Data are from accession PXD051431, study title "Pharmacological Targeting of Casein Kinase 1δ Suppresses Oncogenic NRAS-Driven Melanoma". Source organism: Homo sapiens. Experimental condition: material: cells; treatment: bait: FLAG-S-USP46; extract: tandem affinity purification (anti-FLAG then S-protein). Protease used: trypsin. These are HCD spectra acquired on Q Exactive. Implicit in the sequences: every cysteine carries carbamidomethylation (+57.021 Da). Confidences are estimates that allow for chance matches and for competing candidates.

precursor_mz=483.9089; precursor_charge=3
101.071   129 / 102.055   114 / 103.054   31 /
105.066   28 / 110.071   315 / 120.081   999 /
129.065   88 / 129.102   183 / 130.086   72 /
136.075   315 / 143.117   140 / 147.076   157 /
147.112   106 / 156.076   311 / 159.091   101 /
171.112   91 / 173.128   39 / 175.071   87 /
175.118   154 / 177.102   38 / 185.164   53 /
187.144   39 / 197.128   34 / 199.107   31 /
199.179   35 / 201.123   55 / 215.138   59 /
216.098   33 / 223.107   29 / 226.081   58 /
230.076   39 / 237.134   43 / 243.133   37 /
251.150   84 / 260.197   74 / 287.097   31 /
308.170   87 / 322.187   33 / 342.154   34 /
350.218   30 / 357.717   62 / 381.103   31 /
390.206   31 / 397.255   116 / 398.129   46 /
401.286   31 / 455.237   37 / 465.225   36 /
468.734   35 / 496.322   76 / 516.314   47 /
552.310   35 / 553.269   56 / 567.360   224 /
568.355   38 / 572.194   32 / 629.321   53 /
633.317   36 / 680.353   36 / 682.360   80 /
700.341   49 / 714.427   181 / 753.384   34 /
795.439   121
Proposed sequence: SSQNDGFFAVHLK
Confidence: 0.99
PTMs: none
Molecular formula: C65H96N18O20
Calculated mass: 1448.7048 Da
Backbone bonds with an ion: 7 of 12
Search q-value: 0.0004
Organism: Homo sapiens
Neutral mass: 1448.705 Da
Termini: one end was not made by the enzyme
Ions assigned:
101.07	immonium Q
110.07	immonium H
120.08	immonium F
129.10	y1-H2O
130.09	y1-NH3
143.12	AV-CO internal
147.08	a2
147.11	y1
171.11	AV internal
175.07	b2
216.10	SQ internal
230.08	ND internal
237.13	VH internal
251.15	HL internal
260.20	y2
287.10	NDG internal
308.17	AVH internal
350.22	VHL internal
357.72	y6++
397.26	y3
455.24	FAVH internal
496.32	y4
567.36	y5
572.19	b6-NH3
629.32	y11-H2O++
714.43	y6